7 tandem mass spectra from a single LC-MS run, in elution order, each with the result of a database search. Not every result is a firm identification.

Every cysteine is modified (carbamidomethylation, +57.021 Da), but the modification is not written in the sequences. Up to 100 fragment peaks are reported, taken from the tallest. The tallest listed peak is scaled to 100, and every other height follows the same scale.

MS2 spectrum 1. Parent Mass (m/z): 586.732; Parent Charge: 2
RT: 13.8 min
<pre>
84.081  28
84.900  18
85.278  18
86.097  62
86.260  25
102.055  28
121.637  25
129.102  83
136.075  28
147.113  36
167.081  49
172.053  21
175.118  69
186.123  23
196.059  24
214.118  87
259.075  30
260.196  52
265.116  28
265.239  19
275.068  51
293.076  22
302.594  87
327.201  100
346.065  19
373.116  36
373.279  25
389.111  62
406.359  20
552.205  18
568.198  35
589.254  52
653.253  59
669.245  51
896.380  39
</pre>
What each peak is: no assignments
ID: no reliable match

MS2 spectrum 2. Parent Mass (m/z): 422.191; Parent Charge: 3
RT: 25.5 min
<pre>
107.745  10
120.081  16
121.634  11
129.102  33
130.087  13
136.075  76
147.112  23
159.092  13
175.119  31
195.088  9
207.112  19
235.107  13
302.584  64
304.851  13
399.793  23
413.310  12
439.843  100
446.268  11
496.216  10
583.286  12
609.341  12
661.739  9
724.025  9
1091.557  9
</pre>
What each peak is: no assignments
ID: none found

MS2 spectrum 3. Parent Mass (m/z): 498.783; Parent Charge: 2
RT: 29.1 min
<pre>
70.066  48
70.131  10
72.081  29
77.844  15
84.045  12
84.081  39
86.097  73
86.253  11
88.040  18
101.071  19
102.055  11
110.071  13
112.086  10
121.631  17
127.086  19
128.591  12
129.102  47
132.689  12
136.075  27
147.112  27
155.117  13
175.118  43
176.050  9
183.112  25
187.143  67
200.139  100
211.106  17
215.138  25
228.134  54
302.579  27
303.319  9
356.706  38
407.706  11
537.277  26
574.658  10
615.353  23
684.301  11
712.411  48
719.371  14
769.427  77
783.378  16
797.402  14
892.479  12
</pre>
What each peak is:
immonium P 70.07
immonium V 72.08
immonium L/I 86.10
immonium R-NH3 112.09
y1 175.12
a2 200.14
b2-NH3 211.11
b2 228.13
y7^2+ 356.71
y6 615.35
y7 712.41
y8 769.43
ID: NLGPGGNLVR - 80%; or something else - 20%

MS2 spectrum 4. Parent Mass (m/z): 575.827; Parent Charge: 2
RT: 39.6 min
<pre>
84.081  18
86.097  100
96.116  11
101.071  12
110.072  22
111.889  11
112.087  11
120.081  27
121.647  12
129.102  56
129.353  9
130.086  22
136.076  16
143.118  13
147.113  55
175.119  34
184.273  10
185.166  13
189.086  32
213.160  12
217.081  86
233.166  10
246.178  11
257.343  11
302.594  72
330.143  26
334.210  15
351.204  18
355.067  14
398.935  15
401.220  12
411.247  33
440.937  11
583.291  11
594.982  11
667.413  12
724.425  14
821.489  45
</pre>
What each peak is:
immonium K-NH3 84.08
immonium L/I 86.10
y1-H2O 129.10
y1-NH3 130.09
y1 147.11
internal VL-CO 185.17
a2 189.09
internal VL 213.16
b2 217.08
y6^2+ 334.21
internal PGPV 351.20
y8^2+ 411.25
y6 667.41
y8 821.49
ID: SEIPGPVLNPK - 80%; or something else - 20%

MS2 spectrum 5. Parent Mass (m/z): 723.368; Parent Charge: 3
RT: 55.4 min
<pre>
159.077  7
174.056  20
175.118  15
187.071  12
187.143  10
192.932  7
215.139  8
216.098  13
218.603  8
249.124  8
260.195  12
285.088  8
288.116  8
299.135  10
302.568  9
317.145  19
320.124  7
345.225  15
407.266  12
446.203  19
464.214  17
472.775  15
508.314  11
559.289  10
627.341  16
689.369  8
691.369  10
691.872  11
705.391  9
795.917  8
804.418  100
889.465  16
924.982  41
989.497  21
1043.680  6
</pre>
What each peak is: no assignments
ID: no peptide assigned

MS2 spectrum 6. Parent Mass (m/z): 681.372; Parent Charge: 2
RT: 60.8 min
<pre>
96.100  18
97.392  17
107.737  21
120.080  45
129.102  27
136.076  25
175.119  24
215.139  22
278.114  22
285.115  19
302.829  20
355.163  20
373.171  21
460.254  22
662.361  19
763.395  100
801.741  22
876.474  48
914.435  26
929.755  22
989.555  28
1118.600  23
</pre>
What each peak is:
y1-H2O 129.10
immonium Y 136.08
b4-H2O 355.16
b4 373.17
y7 763.40
y8 876.47
y9 989.56
y10 1118.60
ID: GSVELLGPYGLEK - 85%; or something else - 15%
Monoisotopic mass: 1360.7238 Da
Explained intensity: 48%
Cleavages seen: 4 of 12
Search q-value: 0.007

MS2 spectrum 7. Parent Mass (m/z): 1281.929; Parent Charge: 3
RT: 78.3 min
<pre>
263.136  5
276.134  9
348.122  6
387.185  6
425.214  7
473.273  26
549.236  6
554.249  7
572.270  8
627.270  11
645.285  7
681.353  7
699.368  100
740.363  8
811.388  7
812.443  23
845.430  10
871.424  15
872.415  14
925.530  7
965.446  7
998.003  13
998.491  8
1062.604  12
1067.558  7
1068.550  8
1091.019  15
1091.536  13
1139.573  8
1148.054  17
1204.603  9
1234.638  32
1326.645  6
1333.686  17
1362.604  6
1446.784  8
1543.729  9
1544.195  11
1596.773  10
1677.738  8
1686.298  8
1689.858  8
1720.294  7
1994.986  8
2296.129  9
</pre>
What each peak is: no assignments
ID: no confident match

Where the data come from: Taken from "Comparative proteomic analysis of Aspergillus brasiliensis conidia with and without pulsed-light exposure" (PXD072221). Origin (species): Aspergillus brasiliensis CBS 101740. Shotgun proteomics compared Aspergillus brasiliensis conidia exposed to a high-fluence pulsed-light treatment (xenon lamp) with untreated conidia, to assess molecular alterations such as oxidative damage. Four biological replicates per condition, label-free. Proteolysis was carried out with trypsin. Instrument | Q Exactive HF.